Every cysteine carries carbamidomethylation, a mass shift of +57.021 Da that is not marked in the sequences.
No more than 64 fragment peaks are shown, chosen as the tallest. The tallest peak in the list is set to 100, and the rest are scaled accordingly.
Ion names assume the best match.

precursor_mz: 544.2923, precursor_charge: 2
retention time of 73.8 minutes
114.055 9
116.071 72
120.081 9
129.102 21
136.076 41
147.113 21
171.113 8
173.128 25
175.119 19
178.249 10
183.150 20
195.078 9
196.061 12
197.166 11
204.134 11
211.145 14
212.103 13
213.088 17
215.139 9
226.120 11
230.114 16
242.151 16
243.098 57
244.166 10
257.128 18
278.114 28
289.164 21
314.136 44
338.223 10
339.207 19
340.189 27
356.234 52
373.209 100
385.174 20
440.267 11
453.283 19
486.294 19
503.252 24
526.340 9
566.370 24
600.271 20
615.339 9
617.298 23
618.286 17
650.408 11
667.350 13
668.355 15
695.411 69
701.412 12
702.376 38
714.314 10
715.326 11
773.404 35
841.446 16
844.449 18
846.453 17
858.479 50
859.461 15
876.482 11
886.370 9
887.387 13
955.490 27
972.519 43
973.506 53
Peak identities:
116.071 y1 +P
230.114 y2 +N
356.234 b3 +KNL
453.283 b4 +P
566.370 b5 +I
695.411 b6 +E
858.479 b7 +Y
972.519 b8 +N
212.103 y2-H2O
213.088 y2-NH3
617.298 y5-H2O
618.286 y5-NH3
715.326 y6-NH3
226.120 b2-NH3
338.223 b3-H2O
339.207 b3-NH3
841.446 b7-NH3
955.490 b8-NH3
340.189 int. PIE
503.252 int. PIEY
136.076 imm Y
Sequences that fit: {"KNLPIEYNP": "99%"}
Mods: none | Chemical formula: C50H78N12O15 | Explained intensity: 41% | Backbone bonds with an ion: 6 of 8 | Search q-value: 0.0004 | Neutral mass: 1086.570 Da | Residues the ladder does not order: K1-L3

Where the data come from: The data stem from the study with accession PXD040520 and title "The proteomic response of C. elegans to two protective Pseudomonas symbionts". Species sampled: Caenorhabditis elegans. Recorded for this sample: material: whole body; genotype: wild type; treatment: Escherichia coli OP50 (control); time: 12 h post L4 (young adult); medium: peptone-free medium plates. Peptides were produced with trypsin as the protease. Fragmentation by HCD; spectra measured on Orbitrap Fusion Lumos.